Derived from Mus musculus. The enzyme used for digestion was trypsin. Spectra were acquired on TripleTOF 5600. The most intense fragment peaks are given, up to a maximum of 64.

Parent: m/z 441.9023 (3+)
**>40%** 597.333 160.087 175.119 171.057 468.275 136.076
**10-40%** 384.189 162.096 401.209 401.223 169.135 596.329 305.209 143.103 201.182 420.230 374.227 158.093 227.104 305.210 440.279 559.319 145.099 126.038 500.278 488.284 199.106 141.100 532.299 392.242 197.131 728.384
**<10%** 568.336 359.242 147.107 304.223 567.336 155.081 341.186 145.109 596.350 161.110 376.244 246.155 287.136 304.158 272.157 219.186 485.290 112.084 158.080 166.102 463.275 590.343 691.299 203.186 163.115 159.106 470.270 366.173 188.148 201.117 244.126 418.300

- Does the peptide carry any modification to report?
  Modified: yes (an iTRAQ 8-plex tag on the N-terminus).

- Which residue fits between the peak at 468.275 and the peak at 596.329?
  That is a gap of 128.054, so it matches glutamine (Q) (residue mass 128.059).

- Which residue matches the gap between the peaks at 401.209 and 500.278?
  Observed 99.069, residue mass 99.068, matched to valine (V).

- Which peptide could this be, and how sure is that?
  (itraq8)-YQMPVPER
Probability: 99%

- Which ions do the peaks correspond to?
  175.119 y1, 304.158 y2, 401.209 y3, 500.278 y4, 597.333 y5, 728.384 y6, 468.275 b1, 596.329 b2, 158.093 y1-NH3, 287.136 y2-NH3, 384.189 y3-NH3, 440.279 a1, 568.336 a2, 136.076 immonium Y, 305.210 intact tag

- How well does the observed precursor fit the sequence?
  The theoretical value, m/z 441.9059, yields a relative error of -8.2 ppm.

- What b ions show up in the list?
  b1 and b2.

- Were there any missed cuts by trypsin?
  None were missed.